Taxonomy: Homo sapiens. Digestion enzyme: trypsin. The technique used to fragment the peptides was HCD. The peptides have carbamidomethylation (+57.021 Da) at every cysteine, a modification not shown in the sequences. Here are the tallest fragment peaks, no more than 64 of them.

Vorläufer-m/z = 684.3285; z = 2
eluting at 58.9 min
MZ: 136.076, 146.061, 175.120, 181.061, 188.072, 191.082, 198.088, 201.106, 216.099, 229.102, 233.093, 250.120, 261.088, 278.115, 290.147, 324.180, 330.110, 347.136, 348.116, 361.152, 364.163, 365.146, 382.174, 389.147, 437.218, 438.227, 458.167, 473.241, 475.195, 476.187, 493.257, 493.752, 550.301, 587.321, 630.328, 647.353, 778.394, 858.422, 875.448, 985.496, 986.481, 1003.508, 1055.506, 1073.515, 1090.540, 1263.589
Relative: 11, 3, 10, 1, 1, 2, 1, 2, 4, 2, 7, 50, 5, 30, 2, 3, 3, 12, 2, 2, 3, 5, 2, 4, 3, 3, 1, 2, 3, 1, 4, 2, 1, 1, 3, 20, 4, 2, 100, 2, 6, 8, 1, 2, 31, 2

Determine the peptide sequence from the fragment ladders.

From precursor m/z 684.3285 and charge 2+, the neutral mass comes to 1366.642 Da.

y ions: C-terminus first, starting mass water plus a proton (19.018):
y1 175.120: +156.102 = R
y2 290.147: +115.027 = D
y3 437.218: +147.071 = F
y4 550.301: +113.083 = L/I
y5 647.353: +97.052 = P
y6 778.394: +131.041 = M
y7 875.448: +97.054 = P
y8 1003.508: +128.060 = Q
y9 1090.540: +87.032 = S
Whole peptide (MH+) minus the last y ion: 277.11 = possibly N + Y

b ladder from the N-terminus, baseline proton = 1.007:
b2 278.115: +277.108 = possibly N + Y
b3 365.146: +87.031 = S

Sequence with mass gaps: <gap 277.108>SQPMPLFDR. Any L could be I.

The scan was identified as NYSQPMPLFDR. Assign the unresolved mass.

NY accounts for the 277.108 gap (calc. 277.106).
Peptide mass: 1366.634 Da (calculated).

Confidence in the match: almost certain, 99%
Fragment annotation: 175.120 y(1); 290.147 y(2); 437.218 y(3); 550.301 y(4); 647.353 y(5); 324.180 y(5)²⁺; 778.394 y(6); 875.448 y(7); 438.227 y(7)²⁺; 1003.508 y(8); 1090.540 y(9); 278.115 b(2); 365.146 b(3); 630.328 y(5)-NH3; 858.422 y(7)-NH3; 985.496 y(8)-H2O; 986.481 y(8)-NH3; 493.257 y(8)-H2O²⁺; 1073.515 y(9)-NH3; 261.088 b(2)-NH3; 347.136 b(3)-H2O; 348.116 b(3)-NH3; 475.195 b(4)-H2O; 250.120 a(2); 198.088 internal-SQ-H2O; 201.106 internal-PM-CO; 216.099 internal-SQ; 229.102 internal-PM; 473.241 internal-PLFD; 136.076 immonium Y